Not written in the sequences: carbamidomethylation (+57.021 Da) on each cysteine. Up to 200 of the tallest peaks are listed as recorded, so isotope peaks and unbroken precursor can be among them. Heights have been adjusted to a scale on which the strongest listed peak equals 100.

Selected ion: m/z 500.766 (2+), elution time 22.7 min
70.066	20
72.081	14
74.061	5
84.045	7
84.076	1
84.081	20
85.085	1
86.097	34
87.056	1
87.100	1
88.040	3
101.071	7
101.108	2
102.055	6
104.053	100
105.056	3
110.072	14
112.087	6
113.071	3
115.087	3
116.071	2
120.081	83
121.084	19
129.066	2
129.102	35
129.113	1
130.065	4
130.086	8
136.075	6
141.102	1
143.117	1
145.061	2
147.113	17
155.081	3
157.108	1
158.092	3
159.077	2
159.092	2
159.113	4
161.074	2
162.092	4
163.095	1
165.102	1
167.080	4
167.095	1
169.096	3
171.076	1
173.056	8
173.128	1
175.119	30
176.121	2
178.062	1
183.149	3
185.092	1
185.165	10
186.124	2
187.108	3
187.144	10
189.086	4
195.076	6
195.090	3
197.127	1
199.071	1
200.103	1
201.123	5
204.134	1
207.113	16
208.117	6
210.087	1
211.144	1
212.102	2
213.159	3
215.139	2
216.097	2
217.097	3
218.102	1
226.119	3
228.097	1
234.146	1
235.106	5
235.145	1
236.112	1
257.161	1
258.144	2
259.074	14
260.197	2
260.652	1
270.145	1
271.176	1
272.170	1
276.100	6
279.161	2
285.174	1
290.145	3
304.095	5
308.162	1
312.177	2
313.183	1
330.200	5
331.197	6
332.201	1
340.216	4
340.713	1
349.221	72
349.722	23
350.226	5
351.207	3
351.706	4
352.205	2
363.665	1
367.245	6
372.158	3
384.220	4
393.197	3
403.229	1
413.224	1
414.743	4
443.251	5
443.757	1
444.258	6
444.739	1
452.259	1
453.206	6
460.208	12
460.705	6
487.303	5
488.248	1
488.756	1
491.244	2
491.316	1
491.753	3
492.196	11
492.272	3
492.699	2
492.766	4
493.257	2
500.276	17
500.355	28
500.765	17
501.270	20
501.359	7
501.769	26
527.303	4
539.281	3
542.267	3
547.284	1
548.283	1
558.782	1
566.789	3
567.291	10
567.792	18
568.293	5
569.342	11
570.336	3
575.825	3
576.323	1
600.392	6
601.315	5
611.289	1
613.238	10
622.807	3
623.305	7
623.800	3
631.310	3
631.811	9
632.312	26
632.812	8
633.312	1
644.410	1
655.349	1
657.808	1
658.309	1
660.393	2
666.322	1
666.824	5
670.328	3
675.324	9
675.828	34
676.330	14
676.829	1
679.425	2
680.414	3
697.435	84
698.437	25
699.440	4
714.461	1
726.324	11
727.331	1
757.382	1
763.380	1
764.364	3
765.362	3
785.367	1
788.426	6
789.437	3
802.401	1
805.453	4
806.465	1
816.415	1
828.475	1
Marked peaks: 147.113: y1; 234.146: y2; 331.197: y3; 487.303: y4; 697.435: y6; 349.221: y6^2+; 828.475: y7; 414.743: y7^2+; 443.251: y8^2+; 173.056: b2; 304.095: b3; 670.328: b6; 129.102: y1-H2O; 130.086: y1-NH3; 235.145: y4-H2O^2+; 679.425: y6-H2O; 680.414: y6-NH3; 340.216: y6-H2O^2+; 340.713: y6-NH3^2+; 88.040: a1; 145.061: a2; 276.100: a3; 491.753: precursor-H2O^2+; 500.765: precursor^2+; 367.245: PLR internal; 70.066: Imm-P; 84.081: Imm-K-NH3; 86.097: Imm-L/I; 101.108: Imm-K; 104.053: Imm-M; 112.087: Imm-R-NH3; 129.113: Imm-R; 85.085: Imm-K-NH3 isotope; 87.100: Imm-L/I isotope; 105.056: Imm-M isotope; 332.201: y3 isotope; 349.722: y6^2+ isotope; 350.226: y6^2+ 2nd isotope; 443.757: y8^2+ isotope; 501.270: precursor^2+ isotope; 698.437: y6 isotope; 699.440: y6 2nd isotope
Candidate sequences:
#1 DGMPLRPSK 0.99
PTMs: none
Formula: C42H73N13O13S
Monoisotopic mass: 999.5172 Da
Share of listed intensity explained: 41%
Bonds covered: 7 of 8
Precursor neutral mass: 999.517 Da
Stretches of unproven order: P4-L5

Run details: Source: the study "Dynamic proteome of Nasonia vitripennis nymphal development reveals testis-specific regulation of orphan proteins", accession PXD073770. Sample organism: Nasonia vitripennis. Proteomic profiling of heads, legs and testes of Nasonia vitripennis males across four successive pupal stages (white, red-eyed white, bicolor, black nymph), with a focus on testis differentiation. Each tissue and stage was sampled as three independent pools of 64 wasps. Proteolytic enzyme: trypsin. Acquisition was done on Q Exactive HF.